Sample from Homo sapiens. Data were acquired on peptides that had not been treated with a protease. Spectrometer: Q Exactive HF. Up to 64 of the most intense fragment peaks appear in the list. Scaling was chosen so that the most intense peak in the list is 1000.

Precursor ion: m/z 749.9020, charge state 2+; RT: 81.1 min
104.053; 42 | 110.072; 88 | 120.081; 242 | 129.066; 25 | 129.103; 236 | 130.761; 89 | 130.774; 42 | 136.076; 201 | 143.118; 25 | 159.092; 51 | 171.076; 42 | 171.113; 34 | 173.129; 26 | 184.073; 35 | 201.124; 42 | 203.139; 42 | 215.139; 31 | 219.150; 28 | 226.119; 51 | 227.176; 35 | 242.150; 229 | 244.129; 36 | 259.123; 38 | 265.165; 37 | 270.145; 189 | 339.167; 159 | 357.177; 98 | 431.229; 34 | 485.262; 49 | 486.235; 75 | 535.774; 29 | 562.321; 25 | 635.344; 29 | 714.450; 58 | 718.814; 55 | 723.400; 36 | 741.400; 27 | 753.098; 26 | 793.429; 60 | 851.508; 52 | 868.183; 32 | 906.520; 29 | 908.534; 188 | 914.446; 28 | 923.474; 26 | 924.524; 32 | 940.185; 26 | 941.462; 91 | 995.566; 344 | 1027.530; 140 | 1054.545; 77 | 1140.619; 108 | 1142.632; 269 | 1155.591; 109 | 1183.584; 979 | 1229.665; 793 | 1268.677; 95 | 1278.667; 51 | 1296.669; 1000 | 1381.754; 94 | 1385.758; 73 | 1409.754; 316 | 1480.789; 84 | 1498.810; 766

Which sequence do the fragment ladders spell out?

Converting the precursor at m/z 749.9020 (2+) to neutral mass gives 1497.789 Da.

The y series is read from the C-terminus and starts from water plus a proton (19.018):
y2 203.139: +184.121 = a gap consistent with A + L/I
y(n) 714.450: +511.311 = a gap (residues unknown)
y(n) 851.508: +137.058 = H
y(n) 908.534: +57.026 = G
y(n) 995.566: +87.032 = S
y(n) 1142.632: +147.066 = F
y(n) 1229.665: +87.033 = S
y(n) 1385.758: +156.093 = a gap consistent with R, or G + V
The whole peptide (MH+) lies 113.04 above the last y ion, matching A with the terminal +42.01

b series, N-terminal end first, starting from the mass of a proton (1.007):
b(n) 171.076: +170.069 = a gap (residues unknown)
b(n) 270.145: +99.069 = V
b(n) 357.177: +87.032 = S
b(n) 941.462: +584.285 = a gap (residues unknown)
b(n) 1054.545: +113.083 = L/I
b(n) 1183.584: +129.039 = E
b(n) 1296.669: +113.085 = L/I
b(n) 1409.754: +113.085 = L/I
Delta mass, final b ion to full peptide (MH+ minus water): 71.03 = A

b 171.076 plus y 1385.758 differs from the neutral mass plus two protons by 57.03 = G
b 941.462 plus y 714.450 differs from the neutral mass plus two protons by 156.11 = R

Match: [Acetyl]-AGVSFSGHRLELLA, calculated mass 1497.794 Da. The steps do not tell L from I, so the letters chosen there are not shown by the ladders.

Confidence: very strong, 99%
Identified fragments: [(110.072, "imm H"), (120.081, "imm F"), (171.076, "b2"), (203.139, "y2"), (226.119, "GVS-H2O internal"), (227.176, "LL internal"), (242.150, "a3"), (244.129, "GVS internal"), (270.145, "b3"), (339.167, "b4-H2O"), (357.177, "b4"), (486.235, "b5-H2O"), (714.450, "y6"), (851.508, "y7"), (908.534, "y8"), (941.462, "b9"), (995.566, "y9"), (1054.545, "b10"), (1142.632, "y10"), (1155.591, "a11"), (1183.584, "b11"), (1229.665, "y11"), (1268.677, "a12"), (1278.667, "b12-H2O"), (1296.669, "b12"), (1381.754, "a13"), (1385.758, "y13"), (1409.754, "b13"), (1498.810, "parent")]